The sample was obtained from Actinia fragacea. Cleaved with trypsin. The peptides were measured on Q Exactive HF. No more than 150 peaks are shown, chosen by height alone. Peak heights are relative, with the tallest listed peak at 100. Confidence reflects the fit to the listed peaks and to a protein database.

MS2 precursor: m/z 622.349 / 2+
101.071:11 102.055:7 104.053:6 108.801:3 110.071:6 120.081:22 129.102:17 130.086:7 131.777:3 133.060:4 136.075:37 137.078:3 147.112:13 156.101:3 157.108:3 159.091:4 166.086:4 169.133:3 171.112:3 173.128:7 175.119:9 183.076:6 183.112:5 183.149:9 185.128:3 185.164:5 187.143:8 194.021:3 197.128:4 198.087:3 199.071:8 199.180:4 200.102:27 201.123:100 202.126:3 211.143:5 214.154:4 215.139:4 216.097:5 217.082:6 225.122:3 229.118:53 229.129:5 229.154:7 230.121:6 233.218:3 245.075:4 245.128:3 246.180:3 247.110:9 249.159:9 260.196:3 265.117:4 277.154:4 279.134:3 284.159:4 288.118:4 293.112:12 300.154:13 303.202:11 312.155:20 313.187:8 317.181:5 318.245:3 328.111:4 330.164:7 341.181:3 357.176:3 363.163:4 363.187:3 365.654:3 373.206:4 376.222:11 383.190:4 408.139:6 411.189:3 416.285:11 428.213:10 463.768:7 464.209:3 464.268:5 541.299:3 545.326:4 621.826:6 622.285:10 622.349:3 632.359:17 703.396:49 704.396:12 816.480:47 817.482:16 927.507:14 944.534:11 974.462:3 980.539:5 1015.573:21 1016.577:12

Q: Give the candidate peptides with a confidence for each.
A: DIAQLASEIGVK (99%)

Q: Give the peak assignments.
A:
- 147.112: y1
- 246.180: y2
- 303.202: y3
- 416.285: y4
- 545.326: y5
- 632.359: y6
- 703.396: y7
- 816.480: y8
- 944.534: y9
- 1015.573: y10
- 229.118: b2
- 300.154: b3
- 428.213: b4
- 541.299: b5
- 129.102: y1-H2O
- 130.086: y1-NH3
- 229.154: y2-NH3
- 927.507: y9-NH3
- 463.768: y9-H2O^2+
- 411.189: b4-NH3
- 201.123: a2
- 622.349: p^2+
- 171.112: internal IG
- 185.128: internal IA
- 199.071: internal SE-H2O
- 200.102: internal AQ
- 217.082: internal SE
- 288.118: internal ASE
- 312.155: internal SEI-H2O
- 313.187: internal IAQ
- 330.164: internal SEI
- 101.071: imm(Q)
- 102.055: imm(E)
- 202.126: a2 isotope
- 230.121: b2 isotope
- 464.268: y9-H2O^2+ isotope
- 704.396: y7 isotope
- 817.482: y8 isotope
- 1016.577: y10 isotope

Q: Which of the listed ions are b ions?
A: b2, b3, b4 and b5.

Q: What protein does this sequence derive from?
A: C-1-tetrahydrofolate synthase, cytoplasmic (LOC116289095, A0A6P8HH08, Actinia tenebrosa), residues 331 to 342.

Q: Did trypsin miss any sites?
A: No, none.

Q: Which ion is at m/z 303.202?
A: m/z 303.202 = y3; the last 3 residues (GVK), charge 1+.